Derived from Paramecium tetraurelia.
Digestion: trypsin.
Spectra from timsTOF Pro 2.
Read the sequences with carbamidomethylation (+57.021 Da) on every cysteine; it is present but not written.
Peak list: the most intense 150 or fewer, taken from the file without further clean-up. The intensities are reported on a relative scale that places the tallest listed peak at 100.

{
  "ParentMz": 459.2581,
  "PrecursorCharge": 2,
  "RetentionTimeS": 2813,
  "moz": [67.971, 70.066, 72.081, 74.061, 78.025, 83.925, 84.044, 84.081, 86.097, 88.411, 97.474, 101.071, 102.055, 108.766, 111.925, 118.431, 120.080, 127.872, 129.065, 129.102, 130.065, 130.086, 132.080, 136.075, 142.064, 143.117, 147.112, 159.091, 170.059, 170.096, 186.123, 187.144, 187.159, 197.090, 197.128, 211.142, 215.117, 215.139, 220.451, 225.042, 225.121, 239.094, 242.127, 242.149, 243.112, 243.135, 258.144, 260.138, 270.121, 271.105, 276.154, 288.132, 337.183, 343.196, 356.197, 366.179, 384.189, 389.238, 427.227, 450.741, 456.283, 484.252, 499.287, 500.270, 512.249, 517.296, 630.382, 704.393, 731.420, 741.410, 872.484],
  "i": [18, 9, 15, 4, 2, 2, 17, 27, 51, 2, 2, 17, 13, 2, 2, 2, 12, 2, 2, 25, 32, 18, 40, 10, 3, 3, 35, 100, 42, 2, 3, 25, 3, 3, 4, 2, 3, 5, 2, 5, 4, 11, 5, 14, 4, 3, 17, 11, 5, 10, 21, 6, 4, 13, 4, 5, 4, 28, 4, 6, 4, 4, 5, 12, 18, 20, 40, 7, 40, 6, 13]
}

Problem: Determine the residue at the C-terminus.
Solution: K, lysine.

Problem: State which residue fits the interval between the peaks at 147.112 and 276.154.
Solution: Delta = 129.042; match: glutamate (E) (residue mass 129.043).

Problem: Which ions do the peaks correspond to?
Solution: 159.091 = Imm-W, 86.097 = Imm-L/I, 731.420 = y6, 630.382 = y5, 147.112 = y1, 389.238 = y3, 84.081 = Imm-K-NH3, 187.144 = int. TI-CO, 129.102 = y1-H2O, 276.154 = y2, 517.296 = y4, 512.249 = b4-NH3, 130.086 = y1-NH3, 101.071 = Imm-Q, 84.044 = Imm-E-H2O, 258.144 = y2-H2O, 242.149 = int. IQ, 102.055 = Imm-E, 343.196 = int. TIQ, 500.270 = y4-NH3, 260.138 = a2, 288.132 = b2, 450.741 = prec-NH3(2+), 499.287 = y4-H2O, 215.139 = int. TI, 270.121 = b2-H2O, 197.128 = int. TI-H2O, 225.121 = int. IE-H2O, 456.283 = int. TIQI, 74.061 = Imm-T, 243.135 = int. IE

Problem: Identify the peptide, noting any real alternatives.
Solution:
1) WTIQIEK [confident, 99%]